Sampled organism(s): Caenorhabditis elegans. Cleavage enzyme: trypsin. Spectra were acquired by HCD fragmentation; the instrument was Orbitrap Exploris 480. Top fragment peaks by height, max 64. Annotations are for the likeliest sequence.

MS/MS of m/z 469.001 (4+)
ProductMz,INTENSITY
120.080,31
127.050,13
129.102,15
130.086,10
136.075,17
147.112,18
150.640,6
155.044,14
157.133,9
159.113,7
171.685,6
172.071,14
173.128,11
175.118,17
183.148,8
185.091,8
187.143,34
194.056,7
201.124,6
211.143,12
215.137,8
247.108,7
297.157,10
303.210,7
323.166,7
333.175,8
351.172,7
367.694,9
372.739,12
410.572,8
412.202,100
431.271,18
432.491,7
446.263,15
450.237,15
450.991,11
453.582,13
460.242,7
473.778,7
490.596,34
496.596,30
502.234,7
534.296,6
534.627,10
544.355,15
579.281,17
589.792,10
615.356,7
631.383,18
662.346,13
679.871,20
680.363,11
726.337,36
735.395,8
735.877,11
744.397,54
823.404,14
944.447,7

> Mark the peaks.
y1 +R: 175.12
y2 +K: 303.21
y3 +Q: 431.27
y4 +I: 544.36
y5 +S: 631.38
y6++ +I: 372.74
y10++: 615.36
y10+++: 410.57
y11++ +E: 679.87
y11+++: 453.58
y12++ +E: 744.40
y12+++: 496.60
y13+++ +I: 534.30
b2 +GN: 172.07
b8++: 450.24
y12-H2O++: 735.40
y12-NH3++: 735.88
b2-NH3: 155.04
b7-NH3: 726.34
y13+++ M+1: 534.63

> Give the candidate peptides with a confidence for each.
GNTIEEVRDDISIQKR (near certain)

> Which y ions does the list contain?
y1, y2, y3, y4, y5, y6, y10, y11, y12 and y13.

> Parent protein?
RSD-2 domain-containing protein (rsd-2, Q9XUE3), residues 1124 to 1139.

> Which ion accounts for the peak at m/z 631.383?
What appears at m/z 631.383 is y5, namely the last 5 residues (SIQKR), charge 1+.

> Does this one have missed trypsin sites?
The chain stayed uncut after R8 and K15, which makes 2.